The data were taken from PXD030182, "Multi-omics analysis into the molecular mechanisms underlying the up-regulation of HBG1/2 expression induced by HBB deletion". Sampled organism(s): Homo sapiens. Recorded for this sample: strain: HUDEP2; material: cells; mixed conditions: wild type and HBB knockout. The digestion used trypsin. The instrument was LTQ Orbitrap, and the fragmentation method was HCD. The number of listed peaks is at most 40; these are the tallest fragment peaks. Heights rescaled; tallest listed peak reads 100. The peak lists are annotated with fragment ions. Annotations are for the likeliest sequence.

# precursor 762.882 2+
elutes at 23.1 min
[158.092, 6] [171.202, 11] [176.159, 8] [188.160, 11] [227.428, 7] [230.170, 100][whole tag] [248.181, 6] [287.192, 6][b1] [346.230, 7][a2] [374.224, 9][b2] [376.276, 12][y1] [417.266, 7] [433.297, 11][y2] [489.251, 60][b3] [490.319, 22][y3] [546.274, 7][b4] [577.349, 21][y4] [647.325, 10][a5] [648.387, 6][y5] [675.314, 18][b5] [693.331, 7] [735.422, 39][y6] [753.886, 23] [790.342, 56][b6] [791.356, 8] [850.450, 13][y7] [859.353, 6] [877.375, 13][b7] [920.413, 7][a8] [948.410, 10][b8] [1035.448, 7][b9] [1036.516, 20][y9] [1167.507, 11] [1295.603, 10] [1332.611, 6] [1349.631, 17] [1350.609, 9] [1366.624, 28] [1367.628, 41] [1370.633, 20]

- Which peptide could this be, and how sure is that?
    [+229.1629]-GSDGEDSASGGK[+229.1629] - 99%

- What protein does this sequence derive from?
  Separin (ESPL1, Q14674), residues 1507 to 1518.

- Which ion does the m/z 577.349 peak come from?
  The signal at m/z 577.349 is annotated y4: the last 4 residues (SGGK), charge 1+.

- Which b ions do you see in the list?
  b1, b2, b3, b4, b5, b6, b7, b8 and b9.

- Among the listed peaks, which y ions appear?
  y1, y2, y3, y4, y5, y6, y7 and y9.